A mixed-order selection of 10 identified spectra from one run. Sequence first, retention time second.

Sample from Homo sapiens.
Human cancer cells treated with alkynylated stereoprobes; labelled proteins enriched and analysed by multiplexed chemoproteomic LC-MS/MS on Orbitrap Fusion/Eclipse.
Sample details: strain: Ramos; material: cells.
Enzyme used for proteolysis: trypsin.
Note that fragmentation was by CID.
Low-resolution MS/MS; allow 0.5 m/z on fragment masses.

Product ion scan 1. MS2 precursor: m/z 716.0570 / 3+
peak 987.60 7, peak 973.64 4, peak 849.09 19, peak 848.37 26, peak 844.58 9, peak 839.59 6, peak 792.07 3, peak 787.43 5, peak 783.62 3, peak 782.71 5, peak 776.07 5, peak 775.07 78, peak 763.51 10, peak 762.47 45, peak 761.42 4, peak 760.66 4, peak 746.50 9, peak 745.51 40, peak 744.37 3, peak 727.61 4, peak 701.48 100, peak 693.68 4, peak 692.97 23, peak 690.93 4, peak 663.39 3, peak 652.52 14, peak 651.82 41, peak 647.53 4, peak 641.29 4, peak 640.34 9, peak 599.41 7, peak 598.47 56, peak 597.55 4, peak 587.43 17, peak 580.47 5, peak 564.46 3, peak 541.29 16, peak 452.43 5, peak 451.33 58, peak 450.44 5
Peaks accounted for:
- y(1), 451.33
- y(1) M+1, 452.43
- b(8)++, 587.43
- y(2), 598.47
- y(2) M+1, 599.41
- b(9)++, 651.82
- b(4), 663.39
- y(8)++, 692.97
- b(10)++, 701.48
- b(5)-H2O, 744.37
- y(3), 745.51
- y(3) M+1, 746.50
- b(5), 762.47
- b(5) M+1, 763.51
- b(11)++, 775.07
- y(4), 844.58
- b(12)++, 848.37
- y(5), 973.64
- b(7), 987.60
Hits:
1. [TMTpro]-ADGDVPQWEVFFK[TMTpro] - confident
Recorded at 141.8 min

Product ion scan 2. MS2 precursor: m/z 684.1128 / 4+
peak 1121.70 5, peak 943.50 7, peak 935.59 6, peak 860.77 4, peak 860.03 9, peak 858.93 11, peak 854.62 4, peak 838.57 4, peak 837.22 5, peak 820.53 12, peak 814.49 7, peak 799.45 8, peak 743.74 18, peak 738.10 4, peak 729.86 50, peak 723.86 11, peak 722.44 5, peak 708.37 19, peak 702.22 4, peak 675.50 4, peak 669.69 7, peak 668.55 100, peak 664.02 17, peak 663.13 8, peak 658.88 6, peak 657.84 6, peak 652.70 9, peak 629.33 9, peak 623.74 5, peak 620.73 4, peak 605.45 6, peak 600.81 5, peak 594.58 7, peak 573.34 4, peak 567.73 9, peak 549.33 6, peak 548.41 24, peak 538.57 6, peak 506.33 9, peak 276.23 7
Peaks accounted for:
- y(2), 276.23
- y(4), 506.33
- b(2), 548.41
- b(2) M+1, 549.33
- b(10)+++, 567.73
- b(3), 605.45
- y(17)+++, 729.86
- b(15)+++, 743.74
- b(17)+++, 820.53
- y(8), 935.59
- y(10), 1121.70
Hits:
1. [TMTpro]-QDGPM[Oxidation]PK[TMTpro]PHSVSLNDTETR - confident
Recorded at 22.8 min

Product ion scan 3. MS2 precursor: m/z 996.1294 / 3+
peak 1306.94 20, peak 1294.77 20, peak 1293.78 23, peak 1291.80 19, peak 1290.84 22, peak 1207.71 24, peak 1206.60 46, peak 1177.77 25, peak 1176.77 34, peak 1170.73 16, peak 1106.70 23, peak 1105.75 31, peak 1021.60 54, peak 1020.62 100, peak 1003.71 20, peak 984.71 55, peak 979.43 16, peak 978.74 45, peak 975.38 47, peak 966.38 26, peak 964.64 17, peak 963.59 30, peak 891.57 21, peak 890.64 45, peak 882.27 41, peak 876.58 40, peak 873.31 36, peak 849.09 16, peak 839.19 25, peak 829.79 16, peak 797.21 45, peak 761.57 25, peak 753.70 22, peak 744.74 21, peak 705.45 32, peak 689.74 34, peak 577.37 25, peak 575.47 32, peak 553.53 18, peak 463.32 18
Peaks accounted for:
- y(5), 463.32
- b(9)++, 553.53
- b(4), 575.47
- y(6), 577.37
- y(8), 705.45
- b(13)++, 753.70
- b(5), 761.57
- b(14)++, 797.21
- y(18)++, 849.09
- y(10), 876.58
- b(16)-H2O++, 882.27
- b(6), 890.64
- b(6) M+1, 891.57
- y(11), 963.59
- y(11) M+1, 964.64
- b(17)-H2O++, 975.38
- y(12), 1020.62
- y(12) M+1, 1021.60
- b(9), 1105.75
- b(9) M+1, 1106.70
- b(10), 1176.77
- b(10) M+1, 1177.77
- y(13) or y(25)++, 1206.60
- b(11), 1290.84
- b(11) M+1, 1291.80
- y(14), 1293.78
- y(14) M+1, 1294.77
Hits:
1. [TMTpro]-GGGVWESGAANSQSTSWGSGNGANSGGSR - confident
Recorded at 41.9 min

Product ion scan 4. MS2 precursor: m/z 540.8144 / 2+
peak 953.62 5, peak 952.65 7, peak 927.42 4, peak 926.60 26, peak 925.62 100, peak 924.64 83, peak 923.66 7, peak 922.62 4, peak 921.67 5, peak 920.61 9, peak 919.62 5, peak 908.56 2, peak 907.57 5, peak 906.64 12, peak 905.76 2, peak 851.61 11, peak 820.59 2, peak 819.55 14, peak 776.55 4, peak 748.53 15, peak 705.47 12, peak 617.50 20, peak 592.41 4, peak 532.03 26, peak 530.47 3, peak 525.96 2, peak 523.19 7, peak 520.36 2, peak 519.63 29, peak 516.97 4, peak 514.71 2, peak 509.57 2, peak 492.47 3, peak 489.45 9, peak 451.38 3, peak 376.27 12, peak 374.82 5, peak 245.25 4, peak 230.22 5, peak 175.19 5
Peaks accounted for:
- y(1), 175.19
- y(2)-NH3, 245.25
- b(1), 376.27
- b(2), 489.45
- precursor-H2O++, 532.03
- y(5), 592.41
- b(3), 617.50
- y(6), 705.47
- b(4), 748.53
- b(5), 819.55
- b(5) M+1, 820.59
- b(6), 906.64
- b(6) M+1, 907.57
Hits:
1. [TMTpro]-AIQMASR - confident
Recorded at 23.0 min

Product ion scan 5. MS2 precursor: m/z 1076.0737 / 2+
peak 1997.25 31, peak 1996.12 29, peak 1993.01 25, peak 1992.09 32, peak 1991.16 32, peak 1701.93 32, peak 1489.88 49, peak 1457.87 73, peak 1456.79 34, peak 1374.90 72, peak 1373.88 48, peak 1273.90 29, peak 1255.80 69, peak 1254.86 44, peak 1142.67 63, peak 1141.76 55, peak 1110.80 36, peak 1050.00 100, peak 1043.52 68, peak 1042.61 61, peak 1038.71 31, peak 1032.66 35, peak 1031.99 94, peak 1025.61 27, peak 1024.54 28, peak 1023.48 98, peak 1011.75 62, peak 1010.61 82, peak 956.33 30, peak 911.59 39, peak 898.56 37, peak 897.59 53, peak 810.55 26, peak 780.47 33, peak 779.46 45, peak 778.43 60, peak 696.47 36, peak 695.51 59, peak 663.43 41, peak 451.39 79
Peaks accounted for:
- y(1), 451.39
- b(3), 663.43
- y(3), 695.51
- b(4), 778.43
- y(4), 810.55
- y(5), 897.59
- y(5) M+1, 898.56
- y(6), 1010.61
- y(6) M+1, 1011.75
- b(6), 1042.61
- b(7), 1141.76
- y(9), 1373.88
- b(10), 1456.79
Hits:
1. [TMTpro]-GWDDTYVLSDMLK[TMTpro] - confident
Recorded at 142.3 min

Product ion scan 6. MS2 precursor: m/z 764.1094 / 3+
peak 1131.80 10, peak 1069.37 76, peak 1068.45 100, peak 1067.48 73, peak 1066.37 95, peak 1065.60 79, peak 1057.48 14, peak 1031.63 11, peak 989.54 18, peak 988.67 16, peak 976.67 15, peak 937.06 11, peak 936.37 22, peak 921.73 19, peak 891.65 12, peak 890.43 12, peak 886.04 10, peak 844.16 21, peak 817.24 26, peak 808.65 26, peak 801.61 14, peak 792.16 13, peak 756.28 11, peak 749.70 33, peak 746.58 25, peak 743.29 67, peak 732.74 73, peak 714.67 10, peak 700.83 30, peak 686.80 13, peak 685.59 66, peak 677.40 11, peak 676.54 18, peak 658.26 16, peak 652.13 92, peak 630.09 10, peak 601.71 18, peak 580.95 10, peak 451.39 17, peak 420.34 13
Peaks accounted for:
- b(1), 420.34
- y(1), 451.39
- y(8)++, 601.71
- y(9)++, 652.13
- b(11)++, 700.83
- b(5), 746.58
- y(12)++, 808.65
- y(13)++, 844.16
- y(5), 891.65
- y(15)++, 936.37
- b(7), 988.67
Hits:
1. [TMTpro]-DALAALETPGRPSQQK[TMTpro] - confident
Recorded at 51.2 min

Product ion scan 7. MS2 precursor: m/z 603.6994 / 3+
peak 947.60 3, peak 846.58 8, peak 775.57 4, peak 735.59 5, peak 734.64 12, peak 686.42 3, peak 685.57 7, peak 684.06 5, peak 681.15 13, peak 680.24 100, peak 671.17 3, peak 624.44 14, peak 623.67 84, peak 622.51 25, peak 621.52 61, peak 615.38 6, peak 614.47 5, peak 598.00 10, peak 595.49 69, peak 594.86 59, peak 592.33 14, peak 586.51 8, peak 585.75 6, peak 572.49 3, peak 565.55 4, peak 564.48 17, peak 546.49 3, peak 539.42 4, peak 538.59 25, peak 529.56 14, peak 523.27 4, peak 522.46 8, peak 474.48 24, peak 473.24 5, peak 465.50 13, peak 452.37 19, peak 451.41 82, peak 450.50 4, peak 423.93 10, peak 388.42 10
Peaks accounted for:
- b(5)++, 388.42
- b(6)++, 423.93
- y(1), 451.41
- y(1) M+1, 452.37
- b(7)-H2O++, 465.50
- b(7)++, 474.48
- b(8)-H2O++, 529.56
- b(8)++, 538.59
- y(2)-H2O, 546.49
- y(2), 564.48
- y(2) M+1, 565.55
- b(9)++, 594.86
- precursor-H2O+++, 598.00
- b(10)-H2O++, 614.47
- b(3)-H2O, 615.38
- y(3), 621.52
- y(3) M+1, 622.51
- b(10)++, 623.67
- b(11)++, 680.24
- y(4), 734.64
- y(4) M+1, 735.59
- b(5), 775.57
- b(6), 846.58
- b(7), 947.60
Hits:
1. [TMTpro]-AQEAAATQLGLK[TMTpro] - confident
Recorded at 57.5 min

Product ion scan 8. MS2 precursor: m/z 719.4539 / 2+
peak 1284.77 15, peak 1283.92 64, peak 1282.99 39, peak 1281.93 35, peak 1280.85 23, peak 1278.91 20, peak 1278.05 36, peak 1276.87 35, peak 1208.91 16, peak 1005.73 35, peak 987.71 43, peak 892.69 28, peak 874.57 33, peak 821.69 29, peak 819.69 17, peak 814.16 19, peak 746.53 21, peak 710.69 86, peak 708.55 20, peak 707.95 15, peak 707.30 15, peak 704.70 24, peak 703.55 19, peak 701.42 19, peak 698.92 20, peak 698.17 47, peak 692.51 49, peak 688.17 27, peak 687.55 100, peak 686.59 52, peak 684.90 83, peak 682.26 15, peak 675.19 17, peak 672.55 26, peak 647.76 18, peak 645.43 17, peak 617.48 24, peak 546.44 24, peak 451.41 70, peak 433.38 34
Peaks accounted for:
- b(1), 433.38
- y(1), 451.41
- b(2), 546.44
- b(3), 617.48
- y(3), 692.51
- precursor-H2O++, 710.69
- b(4), 746.53
- y(4), 821.69
- b(5), 874.57
- y(5), 892.69
- b(6), 987.71
- y(6), 1005.73
Hits:
1. [TMTpro]-QLAEQIK[TMTpro] - confident
Recorded at 40.3 min

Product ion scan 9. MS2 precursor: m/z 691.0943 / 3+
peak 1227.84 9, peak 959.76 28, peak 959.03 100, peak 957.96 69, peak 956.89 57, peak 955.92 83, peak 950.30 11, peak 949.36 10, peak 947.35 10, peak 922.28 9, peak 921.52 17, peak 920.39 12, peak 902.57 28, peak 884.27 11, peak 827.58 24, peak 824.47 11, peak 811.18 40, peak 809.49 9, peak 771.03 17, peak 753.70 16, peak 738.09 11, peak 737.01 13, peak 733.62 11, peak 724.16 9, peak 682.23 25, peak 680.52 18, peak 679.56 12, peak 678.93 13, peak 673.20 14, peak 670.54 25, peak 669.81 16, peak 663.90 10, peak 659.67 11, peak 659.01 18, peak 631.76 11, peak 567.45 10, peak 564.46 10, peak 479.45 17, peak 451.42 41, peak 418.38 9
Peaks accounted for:
- b(1), 418.38
- y(1), 451.42
- b(5)++, 567.45
- y(3), 680.52
- y(7)-H2O++, 733.62
- b(8)++, 753.70
- y(4), 809.49
- b(9)++, 811.18
- y(9)++, 827.58
Hits:
1. [TMTpro]-LAVLK[TMTpro]EENDK[TMTpro] - confident
Recorded at 59.6 min

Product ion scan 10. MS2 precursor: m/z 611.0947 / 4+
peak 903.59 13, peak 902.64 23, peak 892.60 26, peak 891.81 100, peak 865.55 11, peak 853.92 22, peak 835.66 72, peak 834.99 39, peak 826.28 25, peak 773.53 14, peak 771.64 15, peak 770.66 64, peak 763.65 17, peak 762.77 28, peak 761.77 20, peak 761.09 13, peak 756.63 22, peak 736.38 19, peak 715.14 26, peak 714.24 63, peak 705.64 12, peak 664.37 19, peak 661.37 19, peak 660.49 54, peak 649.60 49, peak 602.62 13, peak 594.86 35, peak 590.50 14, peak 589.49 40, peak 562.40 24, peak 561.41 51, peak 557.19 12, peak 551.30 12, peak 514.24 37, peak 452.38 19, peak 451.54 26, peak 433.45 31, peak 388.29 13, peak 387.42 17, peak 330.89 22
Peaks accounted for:
- y(9)+++, 514.24
- b(2), 561.41
- b(2) M+1, 562.40
- y(4), 589.49
- y(4) M+1, 590.50
- y(11)+++, 594.86
- y(7)++, 649.60
- b(3), 660.49
- b(3) M+1, 661.37
- y(8)++, 714.24
- y(5), 736.38
- b(4)-NH3 or b(13)+++, 756.63
- y(9)++, 770.66
- b(4), 773.53
- y(10)++, 834.99
- b(9)++, 853.92
- y(6), 865.55
- y(11)++, 891.81
- b(5), 902.64
- b(5) M+1, 903.59
Hits:
1. [TMTpro]-QQVLELEK[TMTpro]EFHYNR - confident
Recorded at 67.3 min